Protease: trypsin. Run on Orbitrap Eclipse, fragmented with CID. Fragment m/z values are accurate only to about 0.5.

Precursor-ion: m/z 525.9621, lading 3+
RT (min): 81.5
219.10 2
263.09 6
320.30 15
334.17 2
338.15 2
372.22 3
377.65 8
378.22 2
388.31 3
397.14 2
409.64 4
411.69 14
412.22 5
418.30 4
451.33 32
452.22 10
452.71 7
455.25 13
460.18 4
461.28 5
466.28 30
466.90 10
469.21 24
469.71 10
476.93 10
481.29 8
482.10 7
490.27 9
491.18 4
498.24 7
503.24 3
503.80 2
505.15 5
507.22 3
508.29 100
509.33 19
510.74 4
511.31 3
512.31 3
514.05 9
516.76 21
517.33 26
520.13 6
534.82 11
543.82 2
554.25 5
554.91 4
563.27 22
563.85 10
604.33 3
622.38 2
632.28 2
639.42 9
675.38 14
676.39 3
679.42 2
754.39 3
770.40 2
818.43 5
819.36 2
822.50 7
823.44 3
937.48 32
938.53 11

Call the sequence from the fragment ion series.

Precursor: m/z 525.9621; charge: 3+; neutral mass: 1574.864 Da.

y-ion series, C-terminus onward, starting at 19.018 (water plus a proton):
y1 451.33: +432.31 = K(+304.21)
y2 508.29: +56.96 = G
y3 639.42: +131.13 = M
y4 754.39: +114.97 = D
Taking the last y ion from MH+ leaves 821.48 = unidentified residues

With a proton (1.007) as the starting point, the b ladder from the N-terminus reads:
b1 418.30: +417.29 = L/I with the terminal +304.21
b? 604.33: +186.03 = perhaps W, or A + D, or E + G, or S + V (order unknown)
b? 675.38: +71.05 = A
b? 822.50: +147.12 = F
b? 937.48: +114.98 = D
What remains between the final b ion and the whole peptide (MH+, less water)? 620.38 = unidentified residues

Together the steps give (tmtpro)-L{186.03}AFDMGK(tmtpro), with each open stretch written as its mass. Mass does not tell L from I, so L stands for either.

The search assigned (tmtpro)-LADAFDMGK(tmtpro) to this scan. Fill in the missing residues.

186.03 Da is AD, whose residues add up to 186.064.
Calculated mass 1574.862 Da; observed 1574.864 Da.

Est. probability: 0.99
Fragment assignments: 508.29 = y2 | 937.48 = b6 | 451.33 = y1 | 469.21 = b6++ | 563.27 = b8++ | 509.33 = y2 isotope | 320.30 = y3++ | 675.38 = b4 | 411.69 = b5++ | 938.53 = b6 isotope | 534.82 = b7++ | 452.22 = y1 isotope | 490.27 = y2-H2O | 639.42 = y3 | 377.65 = y4++ | 822.50 = b5 | 461.28 = a2 | 418.30 = b1 | 676.39 = b4 isotope | 604.33 = b3 | 754.39 = y4 | 823.44 = b5 isotope | 622.38 = y3-NH3 | 338.15 = b4++